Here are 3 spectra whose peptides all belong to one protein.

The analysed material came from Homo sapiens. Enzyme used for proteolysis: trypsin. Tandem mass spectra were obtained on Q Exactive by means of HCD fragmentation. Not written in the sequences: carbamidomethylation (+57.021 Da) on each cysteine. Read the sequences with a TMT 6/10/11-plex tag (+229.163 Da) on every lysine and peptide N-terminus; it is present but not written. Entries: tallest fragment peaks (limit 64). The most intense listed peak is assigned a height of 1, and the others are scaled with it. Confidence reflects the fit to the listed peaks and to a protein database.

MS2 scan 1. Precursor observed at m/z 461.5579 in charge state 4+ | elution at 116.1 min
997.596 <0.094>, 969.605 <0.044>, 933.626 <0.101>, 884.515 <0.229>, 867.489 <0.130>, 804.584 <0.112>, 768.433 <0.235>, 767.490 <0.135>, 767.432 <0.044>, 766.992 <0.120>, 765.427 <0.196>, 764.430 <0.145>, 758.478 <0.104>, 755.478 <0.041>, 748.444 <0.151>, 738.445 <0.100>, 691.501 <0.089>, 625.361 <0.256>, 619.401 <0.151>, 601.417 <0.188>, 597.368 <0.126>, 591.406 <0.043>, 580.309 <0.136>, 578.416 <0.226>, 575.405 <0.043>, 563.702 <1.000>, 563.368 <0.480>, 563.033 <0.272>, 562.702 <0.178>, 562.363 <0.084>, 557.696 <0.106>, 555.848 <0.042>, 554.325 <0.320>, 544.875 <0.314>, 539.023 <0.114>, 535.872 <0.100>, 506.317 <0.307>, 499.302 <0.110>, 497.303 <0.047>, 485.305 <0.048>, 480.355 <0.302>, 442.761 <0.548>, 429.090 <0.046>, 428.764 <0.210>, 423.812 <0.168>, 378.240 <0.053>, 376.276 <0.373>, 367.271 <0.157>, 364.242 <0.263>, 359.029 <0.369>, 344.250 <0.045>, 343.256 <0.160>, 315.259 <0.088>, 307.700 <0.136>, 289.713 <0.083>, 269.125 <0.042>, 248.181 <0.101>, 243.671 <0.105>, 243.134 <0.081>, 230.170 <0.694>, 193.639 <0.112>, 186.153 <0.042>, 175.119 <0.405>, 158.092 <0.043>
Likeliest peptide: RQGALELIKK
ID confidence: 0.99
Peak identities:
193.639	b1++
230.170	cleaved tag
367.271	y2++
376.276	y1
378.240	b5++
423.812	y3++
442.761	b6++
480.355	y4++
497.303	b2-NH3
499.302	b7++
535.872	y5-H2O++
544.875	y5++
554.325	b3-NH3
555.848	b8++
601.417	y6++
625.361	b4-NH3
738.445	b5-NH3
755.478	b5
867.489	b6-NH3
884.515	b6
969.605	a7
997.596	b7

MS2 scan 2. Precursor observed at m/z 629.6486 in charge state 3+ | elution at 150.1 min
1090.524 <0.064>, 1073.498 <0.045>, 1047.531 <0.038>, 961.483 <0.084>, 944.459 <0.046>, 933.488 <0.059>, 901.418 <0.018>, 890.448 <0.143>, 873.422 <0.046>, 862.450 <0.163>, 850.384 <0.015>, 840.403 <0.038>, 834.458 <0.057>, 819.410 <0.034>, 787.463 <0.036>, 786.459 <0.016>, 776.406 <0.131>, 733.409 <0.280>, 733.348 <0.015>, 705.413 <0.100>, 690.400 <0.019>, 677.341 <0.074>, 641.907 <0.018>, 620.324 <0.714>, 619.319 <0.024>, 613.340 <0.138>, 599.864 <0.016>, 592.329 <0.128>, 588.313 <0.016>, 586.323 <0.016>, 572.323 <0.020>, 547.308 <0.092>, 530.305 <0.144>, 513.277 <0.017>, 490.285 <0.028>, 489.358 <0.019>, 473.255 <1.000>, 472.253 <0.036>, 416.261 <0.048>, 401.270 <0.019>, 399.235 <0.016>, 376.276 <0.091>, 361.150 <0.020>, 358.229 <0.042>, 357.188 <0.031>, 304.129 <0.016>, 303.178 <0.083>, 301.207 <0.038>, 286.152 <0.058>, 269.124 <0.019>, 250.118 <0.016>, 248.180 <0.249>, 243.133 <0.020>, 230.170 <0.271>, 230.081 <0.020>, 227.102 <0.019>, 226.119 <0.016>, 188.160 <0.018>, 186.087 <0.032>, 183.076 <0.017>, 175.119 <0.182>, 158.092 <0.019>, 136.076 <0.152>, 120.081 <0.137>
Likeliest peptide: AGDFLEANYM(+15.99)NLQR
ID confidence: 0.99
Peak identities:
120.081	imm(F)
136.076	imm(Y)
158.092	y1-NH3
175.119	y1
186.087	int AN
230.170	cleaved tag
243.133	int LE
286.152	y2-NH3
301.207	b1
303.178	y2
358.229	b2
399.235	y3-NH3
416.261	y3
473.255	b3
513.277	y4-NH3
530.305	y4
592.329	a4
613.340	y5-CH4SO
620.324	b4
677.341	y5
705.413	a5
733.409	b5
776.406	y6-CH4SO
834.458	a6
840.403	y6
862.450	b6
890.448	y7-CH4SO
933.488	b7
961.483	y8-CH4SO
1047.531	b8
1090.524	y9-CH4SO

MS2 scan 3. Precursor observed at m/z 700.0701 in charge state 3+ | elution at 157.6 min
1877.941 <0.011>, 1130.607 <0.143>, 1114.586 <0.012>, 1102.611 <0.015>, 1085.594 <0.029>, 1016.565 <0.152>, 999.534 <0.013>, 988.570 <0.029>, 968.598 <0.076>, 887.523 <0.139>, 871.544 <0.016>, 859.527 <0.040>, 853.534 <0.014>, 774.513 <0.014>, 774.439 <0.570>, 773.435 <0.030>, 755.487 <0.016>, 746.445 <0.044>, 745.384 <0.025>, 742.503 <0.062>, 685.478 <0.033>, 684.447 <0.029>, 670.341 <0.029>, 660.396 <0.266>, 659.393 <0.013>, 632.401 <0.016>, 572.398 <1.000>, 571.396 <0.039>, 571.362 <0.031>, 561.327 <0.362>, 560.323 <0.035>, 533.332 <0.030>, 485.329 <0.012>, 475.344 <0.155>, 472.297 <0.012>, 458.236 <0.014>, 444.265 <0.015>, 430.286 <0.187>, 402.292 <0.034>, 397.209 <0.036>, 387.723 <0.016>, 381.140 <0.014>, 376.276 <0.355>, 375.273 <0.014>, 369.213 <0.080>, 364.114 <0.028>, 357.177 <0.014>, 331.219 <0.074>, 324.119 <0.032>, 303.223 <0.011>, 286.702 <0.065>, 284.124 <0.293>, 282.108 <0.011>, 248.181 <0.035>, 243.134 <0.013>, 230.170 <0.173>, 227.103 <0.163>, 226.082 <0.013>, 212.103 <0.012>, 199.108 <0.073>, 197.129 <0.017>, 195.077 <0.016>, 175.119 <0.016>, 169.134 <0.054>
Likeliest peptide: TVMVNIENPEGIPVK
ID confidence: 0.99
Peak identities:
169.134	int PV-CO
197.129	int PV
199.108	int PE-CO
212.103	int NP
227.103	int PE
230.170	cleaved tag
243.134	int IE
284.124	int PEG
286.702	y3++
303.223	a1
331.219	b1
357.177	int NIE
376.276	y1
397.209	int PEGI
402.292	a2
430.286	b2
475.344	y2
533.332	a3
561.327	b3
572.398	y3
632.401	a4
660.396	b4
685.478	y4
742.503	y5
746.445	a5
774.439	b5
853.534	y6-H2O
859.527	a6
871.544	y6
887.523	b6
968.598	y7
988.570	a7
999.534	b7-NH3
1016.565	b7
1102.611	a8
1130.607	b8

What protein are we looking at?
Complement C3 (C3, P01024).